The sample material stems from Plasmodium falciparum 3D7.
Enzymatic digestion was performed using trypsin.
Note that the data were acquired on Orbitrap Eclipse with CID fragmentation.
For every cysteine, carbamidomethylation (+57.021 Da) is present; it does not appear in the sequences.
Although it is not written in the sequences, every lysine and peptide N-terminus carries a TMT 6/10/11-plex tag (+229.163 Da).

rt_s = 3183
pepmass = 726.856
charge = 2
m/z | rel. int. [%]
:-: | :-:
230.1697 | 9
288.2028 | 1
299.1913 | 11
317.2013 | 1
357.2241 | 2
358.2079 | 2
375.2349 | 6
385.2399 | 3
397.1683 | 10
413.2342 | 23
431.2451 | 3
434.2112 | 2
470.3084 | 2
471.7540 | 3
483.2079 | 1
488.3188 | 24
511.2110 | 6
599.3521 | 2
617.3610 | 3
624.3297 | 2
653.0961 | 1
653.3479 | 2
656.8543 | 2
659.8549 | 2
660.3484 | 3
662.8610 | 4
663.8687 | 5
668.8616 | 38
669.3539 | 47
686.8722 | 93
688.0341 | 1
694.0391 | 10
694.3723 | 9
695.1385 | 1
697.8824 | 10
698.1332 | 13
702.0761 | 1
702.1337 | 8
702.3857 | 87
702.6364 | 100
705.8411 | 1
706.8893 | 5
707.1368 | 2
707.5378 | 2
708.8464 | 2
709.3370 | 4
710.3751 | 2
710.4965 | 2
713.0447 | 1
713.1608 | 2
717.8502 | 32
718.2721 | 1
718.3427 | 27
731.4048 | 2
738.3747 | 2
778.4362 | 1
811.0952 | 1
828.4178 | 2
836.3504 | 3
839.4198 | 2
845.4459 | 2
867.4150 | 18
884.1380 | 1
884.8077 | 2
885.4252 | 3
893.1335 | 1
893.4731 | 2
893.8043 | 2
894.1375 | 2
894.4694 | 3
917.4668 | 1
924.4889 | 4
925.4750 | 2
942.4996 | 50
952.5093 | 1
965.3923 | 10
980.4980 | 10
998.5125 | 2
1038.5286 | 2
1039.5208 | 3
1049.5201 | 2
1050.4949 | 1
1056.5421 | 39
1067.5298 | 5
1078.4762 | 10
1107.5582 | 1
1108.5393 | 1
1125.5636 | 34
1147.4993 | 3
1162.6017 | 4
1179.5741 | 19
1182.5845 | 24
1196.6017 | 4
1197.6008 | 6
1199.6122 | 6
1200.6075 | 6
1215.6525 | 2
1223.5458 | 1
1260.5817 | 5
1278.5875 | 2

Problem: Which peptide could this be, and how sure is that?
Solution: S[+79.9663]NPNNEISLR
Confidence in the match: almost certain

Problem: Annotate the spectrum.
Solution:
m/z 288.2028: y2
m/z 375.2349: y3
m/z 488.3188: y4
m/z 617.3610: y5
m/z 731.4048: y6
m/z 845.4459: y7
m/z 942.4996: y8
m/z 471.7540: y8 2+
m/z 1056.5421: y9
m/z 397.1683: b1
m/z 511.2110: b2
m/z 836.3504: b5
m/z 965.3923: b6
m/z 1078.4762: b7
m/z 1278.5875: b9
m/z 357.2241: y3-H2O
m/z 358.2079: y3-NH3
m/z 470.3084: y4-H2O
m/z 599.3521: y5-H2O
m/z 828.4178: y7-NH3
m/z 924.4889: y8-H2O
m/z 925.4750: y8-NH3
m/z 1038.5286: y9-H2O
m/z 1039.5208: y9-NH3
m/z 413.2342: b2-H3PO4
m/z 624.3297: b4-H3PO4
m/z 738.3747: b5-H3PO4
m/z 867.4150: b6-H3PO4
m/z 980.4980: b7-H3PO4
m/z 1067.5298: b8-H3PO4
m/z 1147.4993: b8-H2O
m/z 1260.5817: b9-H2O
m/z 717.8502: precursor-H2O 2+
m/z 718.3427: precursor-NH3 2+
m/z 230.1697: cleaved tag

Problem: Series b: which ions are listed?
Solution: b1, b2, b5, b6, b7 and b9.